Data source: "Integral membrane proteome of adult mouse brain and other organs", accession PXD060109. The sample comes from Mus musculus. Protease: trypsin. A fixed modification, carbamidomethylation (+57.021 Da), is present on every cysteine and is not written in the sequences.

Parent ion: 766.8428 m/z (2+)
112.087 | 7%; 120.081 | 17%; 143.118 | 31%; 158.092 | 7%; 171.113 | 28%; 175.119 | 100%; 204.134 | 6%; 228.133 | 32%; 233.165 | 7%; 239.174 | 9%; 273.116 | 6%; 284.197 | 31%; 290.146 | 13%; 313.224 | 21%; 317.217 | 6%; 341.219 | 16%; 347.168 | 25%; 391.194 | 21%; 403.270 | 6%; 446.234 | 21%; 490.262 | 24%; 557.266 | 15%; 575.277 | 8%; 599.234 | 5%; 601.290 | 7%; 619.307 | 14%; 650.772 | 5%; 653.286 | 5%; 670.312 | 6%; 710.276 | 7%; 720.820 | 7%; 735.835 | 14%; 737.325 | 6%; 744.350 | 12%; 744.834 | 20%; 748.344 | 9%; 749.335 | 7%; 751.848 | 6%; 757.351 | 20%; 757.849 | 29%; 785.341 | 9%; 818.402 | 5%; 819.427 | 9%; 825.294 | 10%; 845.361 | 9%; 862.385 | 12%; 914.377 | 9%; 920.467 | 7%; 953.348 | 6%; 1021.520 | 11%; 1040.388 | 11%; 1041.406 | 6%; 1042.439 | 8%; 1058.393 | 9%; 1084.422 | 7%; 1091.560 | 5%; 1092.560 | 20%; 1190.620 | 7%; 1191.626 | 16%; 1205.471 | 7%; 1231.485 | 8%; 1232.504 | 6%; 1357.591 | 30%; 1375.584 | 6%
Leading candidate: IGIFSENEEVTDR + an aluminium ion in place of three protons (+23.958 Da) (site open) - 90%
Neutral mass: 1531.671 Da
Peaks accounted for: {"175.119": "y1+", "143.118": "a2+", "284.197": "b3+", "171.113": "b2+", "490.262": "y4+", "391.194": "y3+", "757.351": "a7+", "120.081": "immonium F", "619.307": "y5+", "290.146": "y2+", "862.385": "y7+", "845.361": "y7-NH3+", "785.341": "b7+", "914.377": "b8+", "748.344": "y6+", "1231.485": "y10-H2O+", "158.092": "y1-NH3+", "112.087": "immonium R-NH3", "601.290": "y5-H2O+", "273.116": "y2-NH3+", "653.286": "b6-H2O+"}